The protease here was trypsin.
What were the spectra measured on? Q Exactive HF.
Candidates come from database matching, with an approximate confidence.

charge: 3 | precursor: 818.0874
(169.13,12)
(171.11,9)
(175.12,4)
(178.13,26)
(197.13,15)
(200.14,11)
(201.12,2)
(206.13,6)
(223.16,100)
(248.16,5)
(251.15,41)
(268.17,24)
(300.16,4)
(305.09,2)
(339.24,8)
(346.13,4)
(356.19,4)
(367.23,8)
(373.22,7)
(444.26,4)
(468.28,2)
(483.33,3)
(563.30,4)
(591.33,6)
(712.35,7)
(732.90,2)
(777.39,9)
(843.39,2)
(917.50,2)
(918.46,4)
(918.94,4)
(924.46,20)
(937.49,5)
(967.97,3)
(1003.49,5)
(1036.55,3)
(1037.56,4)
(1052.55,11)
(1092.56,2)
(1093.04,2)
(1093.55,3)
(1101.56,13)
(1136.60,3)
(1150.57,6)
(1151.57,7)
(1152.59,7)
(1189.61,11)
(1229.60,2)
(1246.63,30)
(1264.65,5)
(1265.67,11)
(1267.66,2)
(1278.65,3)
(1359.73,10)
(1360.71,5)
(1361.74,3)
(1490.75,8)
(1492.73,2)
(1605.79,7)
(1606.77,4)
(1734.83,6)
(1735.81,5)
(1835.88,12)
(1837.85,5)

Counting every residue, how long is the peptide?
22 amino acid residues.

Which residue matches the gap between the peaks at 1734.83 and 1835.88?
That is a gap of 101.05, so it matches threonine (T) (residue mass 101.05).

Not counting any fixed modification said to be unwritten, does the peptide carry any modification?
No.

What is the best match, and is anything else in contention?
#1 HIPVAVTEDMIGHKFGEFAPTR [0.99]

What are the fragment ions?
a(2) at 223.16, b(2) at 251.15, y(11) at 1246.63, internal PVA at 268.17, y(8) at 924.46, internal PV at 197.13, y(20)(2+) at 1101.56, y(16) at 1835.88, internal PV-CO at 169.13, y(9) at 1052.55, y(10) at 1189.61, y(12) at 1359.73, internal VA at 171.11, y(7) at 777.39, y(13) at 1490.75, internal PVAV at 367.23, y(14) at 1605.79, y(3) at 373.22, y(5) at 591.33, y(15) at 1734.83, y(18)(2+) at 1003.49, y(1) at 175.12, y(4) at 444.26, internal TED at 346.13, y(3)-NH3 at 356.19, y(17)(2+) at 967.97, b(10) at 1093.55, internal PVAVT at 468.28, internal VT at 201.12, y(11)-NH3 at 1229.60, y(20)-NH3(2+) at 1093.04, y(20)-H2O(2+) at 1092.56